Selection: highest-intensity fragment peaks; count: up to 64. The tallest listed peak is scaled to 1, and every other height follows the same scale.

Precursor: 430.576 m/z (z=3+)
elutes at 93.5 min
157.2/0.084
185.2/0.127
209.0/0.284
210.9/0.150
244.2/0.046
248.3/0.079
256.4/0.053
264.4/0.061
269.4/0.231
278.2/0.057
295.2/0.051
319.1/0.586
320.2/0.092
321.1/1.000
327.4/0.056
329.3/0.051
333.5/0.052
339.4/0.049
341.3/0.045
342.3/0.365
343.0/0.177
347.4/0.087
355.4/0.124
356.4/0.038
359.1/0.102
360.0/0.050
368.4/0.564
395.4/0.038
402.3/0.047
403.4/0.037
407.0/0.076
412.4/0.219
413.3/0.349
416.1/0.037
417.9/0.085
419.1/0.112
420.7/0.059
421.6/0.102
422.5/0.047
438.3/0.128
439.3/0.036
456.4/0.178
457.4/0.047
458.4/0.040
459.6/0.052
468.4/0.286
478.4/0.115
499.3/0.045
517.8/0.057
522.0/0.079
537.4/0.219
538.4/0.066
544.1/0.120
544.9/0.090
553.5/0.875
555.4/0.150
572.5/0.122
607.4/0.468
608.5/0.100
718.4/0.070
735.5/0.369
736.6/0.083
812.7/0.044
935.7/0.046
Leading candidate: AIAVTVQEMVTK [confident]
Mods: none
Elemental formula: C56H100N14O18S
Cleavages seen: 10 of 11
From protein: Talin-1 (TLN1, Q9Y490)
Position in protein: 1863-1874
Labelled peaks: y2 (248.3) | y3 (347.4) | y4 (478.4) | y5 (607.4) | y6 (735.5) | y6++ (368.4) | y7++ (417.9) | y8 (935.7) | y8++ (468.4) | y9++ (517.8) | y10++ (553.5) | b2 (185.2) | b3 (256.4) | b4 (355.4) | b5 (456.4) | b6 (555.4) | b7++ (342.3) | b8 (812.7) | b8++ (407.0) | b10++ (522.0) | b11++ (572.5) | y3-H2O (329.3) | y6-NH3 (718.4) | b5-H2O (438.3) | b6-H2O (537.4) | b6-H2O++ (269.4) | a2 (157.2) | b4 M+1 (356.4) | b5-H2O M+1 (439.3) | b5 M+1 (457.4) | b6-H2O M+1 (538.4) | y5 M+1 (608.5) | y6 M+1 (736.6)

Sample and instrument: The biological source of the sample is Homo sapiens. The sample: material: carotid atherosclerotic plaque tissue; clinical group: carotid atherosclerosis; method: SDS-PAGE in-gel tryptic digest, label-free LC-MS/MS; fraction: gel band 2. Proteins were subjected to digestion with trypsin. Peptide fragmentation: CID. Fragment m/z values are accurate only to about 0.5.